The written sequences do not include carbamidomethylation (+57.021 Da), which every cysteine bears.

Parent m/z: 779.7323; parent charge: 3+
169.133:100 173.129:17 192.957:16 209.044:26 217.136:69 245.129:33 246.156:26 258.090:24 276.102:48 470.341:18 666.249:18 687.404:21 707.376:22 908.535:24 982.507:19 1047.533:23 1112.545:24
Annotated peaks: {"982.507": "y17++", "1112.545": "y19++ +ME", "245.129": "b2 +LM", "217.136": "a2"}
Assignment: LMEDEFAEHSIKPIHNVSIK (prob. 0.60); or another sequence or form (prob. 0.40)

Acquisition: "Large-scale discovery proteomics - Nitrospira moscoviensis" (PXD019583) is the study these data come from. Source organism: Nitrospira moscoviensis. Conditions of this sample: run type: fraction series; strain: M-1; genome: NZ_CP011801.1; material: cells; medium: NOB mineral salts medium with nitrite; setting: membrane bioreactor, steady state; extract: soluble protein fraction, high pH reversed-phase fractionated; fraction: high pH fraction 5. The digesting enzyme was trypsin. The peptides were measured on Q Exactive.